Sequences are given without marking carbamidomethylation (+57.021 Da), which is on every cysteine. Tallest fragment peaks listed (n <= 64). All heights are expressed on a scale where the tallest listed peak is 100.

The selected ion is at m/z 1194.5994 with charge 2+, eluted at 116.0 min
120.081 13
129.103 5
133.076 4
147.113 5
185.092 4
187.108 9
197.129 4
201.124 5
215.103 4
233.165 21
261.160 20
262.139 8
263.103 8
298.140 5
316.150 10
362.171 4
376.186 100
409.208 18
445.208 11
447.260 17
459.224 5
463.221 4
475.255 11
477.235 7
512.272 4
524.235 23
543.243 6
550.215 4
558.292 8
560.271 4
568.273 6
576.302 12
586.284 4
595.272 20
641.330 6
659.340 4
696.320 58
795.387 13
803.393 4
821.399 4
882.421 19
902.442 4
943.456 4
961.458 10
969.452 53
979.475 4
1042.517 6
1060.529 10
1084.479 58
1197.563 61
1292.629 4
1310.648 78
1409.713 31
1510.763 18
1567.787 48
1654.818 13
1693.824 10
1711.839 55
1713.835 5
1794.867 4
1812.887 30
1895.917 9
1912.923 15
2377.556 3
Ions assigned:
147.113  y1
262.139  y2
409.208  y3
524.235  y4
595.272  y5
696.320  y6
795.387  y7
882.421  y8
969.452  y9
1084.479  y10
1197.563  y11
1310.648  y12
1409.713  y13
1510.763  y14
1567.787  y15
1654.818  y16
1711.839  y17
1812.887  y18
261.160  b2
376.186  b3
475.255  b4
576.302  b5
821.399  b8
979.475  b10
129.103  y1-18
1292.629  y12-18
1693.824  y17-18
1794.867  y18-18
1895.917  y19-18
558.292  b5-18
659.340  b6-18
803.393  b8-18
961.458  b10-18
1060.529  b11-18
233.165  a2
447.260  a4
187.108  int(SV)
201.124  int(VT)
215.103  int(DV)
263.103  int(FD)
298.140  int(DVT-18)
316.150  int(DVT)
362.171  int(FDV)
463.221  int(FDVT)
120.081  F immonium
Leading candidate: LFDVTTGSGTVLLDSSVTADFDK
P(correct): 99%
PTMs: none; Molecular formula: C105H166N24O39; Precursor error: +4.1 ppm; Explained intensity: 90%; Bonds covered: 21 of 22; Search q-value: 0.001; Measured neutral mass: 2387.184 Da

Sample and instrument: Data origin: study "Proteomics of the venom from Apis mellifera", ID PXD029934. The sample is from Apis mellifera. Proteo-transcriptomic and comparative genomic study of the origin of bee venom genes across hymenopteran genomes. This dataset holds a single shotgun proteomics run of crude honeybee venom used to validate transcriptome-predicted venom proteins. Experimental condition: material: crude venom. Digestion: trypsin. Spectra were acquired on Q Exactive HF-X.